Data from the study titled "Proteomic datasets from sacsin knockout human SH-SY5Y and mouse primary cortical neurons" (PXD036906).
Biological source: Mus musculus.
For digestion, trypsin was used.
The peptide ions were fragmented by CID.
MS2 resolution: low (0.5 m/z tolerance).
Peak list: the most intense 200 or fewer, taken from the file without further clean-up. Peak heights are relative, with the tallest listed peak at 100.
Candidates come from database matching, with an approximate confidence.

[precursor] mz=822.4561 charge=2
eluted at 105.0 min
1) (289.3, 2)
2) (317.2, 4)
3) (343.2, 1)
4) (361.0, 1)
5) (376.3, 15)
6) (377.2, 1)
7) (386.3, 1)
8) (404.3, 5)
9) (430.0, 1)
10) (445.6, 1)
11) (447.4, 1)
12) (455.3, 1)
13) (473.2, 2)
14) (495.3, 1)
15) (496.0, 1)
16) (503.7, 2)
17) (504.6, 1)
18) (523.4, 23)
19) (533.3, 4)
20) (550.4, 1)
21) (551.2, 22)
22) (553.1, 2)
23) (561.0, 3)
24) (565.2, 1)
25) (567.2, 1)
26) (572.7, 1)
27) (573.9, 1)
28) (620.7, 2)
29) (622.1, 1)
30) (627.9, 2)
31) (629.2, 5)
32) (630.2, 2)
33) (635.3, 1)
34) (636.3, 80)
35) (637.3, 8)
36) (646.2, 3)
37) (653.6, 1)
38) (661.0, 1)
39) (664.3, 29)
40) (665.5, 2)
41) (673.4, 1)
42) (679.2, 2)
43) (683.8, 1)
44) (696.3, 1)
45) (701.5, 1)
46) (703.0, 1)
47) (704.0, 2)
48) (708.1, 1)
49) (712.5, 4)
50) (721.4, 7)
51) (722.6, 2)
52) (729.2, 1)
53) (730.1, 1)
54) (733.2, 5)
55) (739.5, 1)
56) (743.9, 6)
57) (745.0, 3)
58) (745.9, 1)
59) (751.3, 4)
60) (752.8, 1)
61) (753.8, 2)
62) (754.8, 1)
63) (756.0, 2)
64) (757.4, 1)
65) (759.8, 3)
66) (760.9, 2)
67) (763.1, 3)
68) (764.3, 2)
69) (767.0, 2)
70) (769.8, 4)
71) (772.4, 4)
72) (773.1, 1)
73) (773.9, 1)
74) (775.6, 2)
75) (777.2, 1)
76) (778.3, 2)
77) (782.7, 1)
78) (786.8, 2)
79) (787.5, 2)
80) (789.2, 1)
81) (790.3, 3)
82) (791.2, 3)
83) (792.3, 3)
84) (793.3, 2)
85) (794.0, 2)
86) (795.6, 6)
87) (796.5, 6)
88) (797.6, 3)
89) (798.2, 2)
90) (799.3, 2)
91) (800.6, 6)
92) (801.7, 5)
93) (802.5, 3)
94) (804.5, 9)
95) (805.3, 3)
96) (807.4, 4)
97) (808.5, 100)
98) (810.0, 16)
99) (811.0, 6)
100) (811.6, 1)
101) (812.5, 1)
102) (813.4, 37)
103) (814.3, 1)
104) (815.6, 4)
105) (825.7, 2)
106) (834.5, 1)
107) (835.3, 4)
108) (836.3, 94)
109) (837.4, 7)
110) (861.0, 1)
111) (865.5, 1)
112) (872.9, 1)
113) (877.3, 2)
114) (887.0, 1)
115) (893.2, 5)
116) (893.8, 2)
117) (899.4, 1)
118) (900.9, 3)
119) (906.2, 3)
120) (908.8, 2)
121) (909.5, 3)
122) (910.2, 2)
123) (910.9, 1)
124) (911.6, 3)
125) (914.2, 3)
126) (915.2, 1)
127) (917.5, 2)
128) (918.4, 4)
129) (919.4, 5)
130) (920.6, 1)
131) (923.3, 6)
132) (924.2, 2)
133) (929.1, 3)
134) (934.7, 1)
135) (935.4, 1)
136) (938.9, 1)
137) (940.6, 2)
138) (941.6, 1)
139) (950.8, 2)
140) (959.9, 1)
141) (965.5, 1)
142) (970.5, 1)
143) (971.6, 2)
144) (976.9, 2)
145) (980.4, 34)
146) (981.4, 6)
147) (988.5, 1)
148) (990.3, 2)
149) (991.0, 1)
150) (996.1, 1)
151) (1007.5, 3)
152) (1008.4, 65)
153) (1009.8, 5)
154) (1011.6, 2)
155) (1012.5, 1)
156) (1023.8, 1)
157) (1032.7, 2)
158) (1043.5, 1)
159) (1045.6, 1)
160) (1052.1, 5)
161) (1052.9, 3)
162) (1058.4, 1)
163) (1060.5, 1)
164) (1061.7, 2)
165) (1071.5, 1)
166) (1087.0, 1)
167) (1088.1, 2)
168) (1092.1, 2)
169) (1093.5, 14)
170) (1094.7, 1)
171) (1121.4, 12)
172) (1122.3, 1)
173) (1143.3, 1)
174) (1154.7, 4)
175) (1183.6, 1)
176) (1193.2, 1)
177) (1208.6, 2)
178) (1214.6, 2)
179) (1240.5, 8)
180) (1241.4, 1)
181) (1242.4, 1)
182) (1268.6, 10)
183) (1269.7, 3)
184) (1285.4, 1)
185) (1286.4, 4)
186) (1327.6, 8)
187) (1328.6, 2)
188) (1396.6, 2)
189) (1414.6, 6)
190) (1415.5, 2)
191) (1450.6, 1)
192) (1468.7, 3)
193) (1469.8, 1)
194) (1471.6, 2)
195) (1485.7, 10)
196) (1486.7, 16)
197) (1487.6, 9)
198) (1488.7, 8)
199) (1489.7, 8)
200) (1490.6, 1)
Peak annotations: 808.5: y5; 836.3: b6; 636.3: y3; 1008.4: b8; 813.4: precursor-H2O(2+); 980.4: y7; 664.3: b4; 523.4: y2; 551.2: b3; 376.3: y1; 1093.5: y8; 1121.4: b9; 1268.6: b10; 1327.6: y10; 637.3: y3 13C; 837.4: b6 13C; 721.4: b5; 981.4: y7 13C; 404.3: b2; 317.2: b1; 751.3: y4; 533.3: b3-H2O; 790.3: y5-H2O; 1269.7: b10 13C; 646.2: b4-H2O; 665.5: b4 13C; 990.3: b8-H2O; 1328.6: y10 13C; 1122.3: b9 13C; 377.2: y1 13C; 1094.7: y8 13C
Best match: (tmt)-SSFIGDGDIFK(tmt)
P(correct): 99%
Modified residues: a TMT 6/10/11-plex tag on the N-terminus and a TMT 6/10/11-plex tag on K11
Molecular formula: C70[13C]8H120N14[15N]2O22
Theoretical neutral mass: 1642.8972 Da